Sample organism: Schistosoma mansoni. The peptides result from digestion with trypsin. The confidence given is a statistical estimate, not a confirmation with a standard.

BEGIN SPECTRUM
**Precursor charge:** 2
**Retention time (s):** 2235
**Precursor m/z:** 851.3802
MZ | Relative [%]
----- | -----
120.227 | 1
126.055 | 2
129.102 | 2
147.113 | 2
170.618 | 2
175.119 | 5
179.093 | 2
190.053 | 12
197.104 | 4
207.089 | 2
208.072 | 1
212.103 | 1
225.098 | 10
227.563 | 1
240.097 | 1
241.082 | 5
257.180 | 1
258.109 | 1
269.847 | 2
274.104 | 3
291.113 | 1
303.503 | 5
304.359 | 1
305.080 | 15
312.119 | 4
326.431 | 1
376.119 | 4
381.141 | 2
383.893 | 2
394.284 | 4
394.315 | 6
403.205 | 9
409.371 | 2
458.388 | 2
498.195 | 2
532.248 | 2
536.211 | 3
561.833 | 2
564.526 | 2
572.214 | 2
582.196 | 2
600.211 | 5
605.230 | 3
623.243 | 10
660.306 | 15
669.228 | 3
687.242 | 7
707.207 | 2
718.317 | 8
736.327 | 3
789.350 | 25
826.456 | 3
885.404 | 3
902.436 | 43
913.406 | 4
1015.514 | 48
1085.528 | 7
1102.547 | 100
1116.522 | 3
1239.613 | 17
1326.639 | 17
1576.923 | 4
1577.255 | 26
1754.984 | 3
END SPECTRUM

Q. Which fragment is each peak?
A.
175.119	y(1)
190.053	b(1)
197.104	SH-CO internal
207.089	SH-H2O internal
225.098	SH internal
240.097	EQ-H2O internal
241.082	b(2)-CH4SO
258.109	EQ internal
274.104	DAS internal
305.080	b(2)
312.119	b(3)-CH4SO
376.119	b(3)
403.205	y(3)
532.248	y(4)
536.211	b(5)-CH4SO
572.214	a(5)
582.196	b(5)-H2O
600.211	b(5)
623.243	b(6)-CH4SO
660.306	y(5)
669.228	b(6)-H2O
687.242	b(6)
736.327	b(7)-CH4SO
789.350	y(6)
885.404	y(7)-NH3
902.436	y(7)
913.406	b(8)
1015.514	y(8)
1085.528	y(9)-NH3
1102.547	y(9)
1239.613	y(10)
1326.639	y(11)

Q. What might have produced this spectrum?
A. [Acetyl]-M[Oxidation]DASHSLLEQENNR
Certainty: 0.99

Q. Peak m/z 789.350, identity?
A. Identity of m/z 789.350: y(6) - the last 6 residues (EQENNR), charge 1+.

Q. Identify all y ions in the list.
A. y1, y3, y4, y5, y6, y7, y8, y9, y10 and y11.